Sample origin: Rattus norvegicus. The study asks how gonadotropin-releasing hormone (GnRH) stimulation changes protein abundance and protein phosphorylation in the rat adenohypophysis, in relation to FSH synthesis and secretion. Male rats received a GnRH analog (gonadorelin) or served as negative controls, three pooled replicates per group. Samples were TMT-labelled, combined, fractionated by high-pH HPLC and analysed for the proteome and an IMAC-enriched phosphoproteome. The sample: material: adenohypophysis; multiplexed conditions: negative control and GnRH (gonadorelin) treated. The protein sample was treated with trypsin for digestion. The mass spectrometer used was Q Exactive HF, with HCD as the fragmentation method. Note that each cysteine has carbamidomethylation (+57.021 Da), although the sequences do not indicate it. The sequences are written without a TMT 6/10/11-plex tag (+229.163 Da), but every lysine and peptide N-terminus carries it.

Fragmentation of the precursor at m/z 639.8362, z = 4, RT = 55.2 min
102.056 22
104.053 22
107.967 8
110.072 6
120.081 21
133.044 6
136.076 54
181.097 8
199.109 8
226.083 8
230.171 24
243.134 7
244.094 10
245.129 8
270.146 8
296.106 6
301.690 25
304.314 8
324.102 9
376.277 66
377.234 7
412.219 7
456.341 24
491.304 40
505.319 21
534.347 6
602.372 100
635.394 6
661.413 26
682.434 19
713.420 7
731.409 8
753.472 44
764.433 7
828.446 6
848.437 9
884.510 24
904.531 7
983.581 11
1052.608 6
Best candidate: ILPEAMVCYLENYEPEK, very high
PTMs: only the fixed ones; Calculated mass: 2555.3057 Da; Mass error: +3.9 ppm; Matched intensity: 71%; Bonds covered: 9 of 16; Protein: DnaJ heat shock protein family (Hsp40) member C13 (Dnajc13, A0A8I6AFJ7); Protein positions: 1179-1195; Cleavage: one end was not made by the enzyme
Peak labels: 376.277 [y1], 505.319 [y2], 602.372 [y3], 301.690 [y3 2+], 731.409 [y4], 456.341 [b2], 682.434 [b4], 753.472 [b5], 884.510 [b6], 983.581 [b7], 226.083 [internal EN-H2O], 243.134 [internal LE], 244.094 [internal EN], 296.106 [internal CY-CO], 324.102 [internal CY], 102.056 [immonium E], 104.053 [immonium M], 133.044 [immonium C(cam)], 136.076 [immonium Y], 230.171 [tag ion]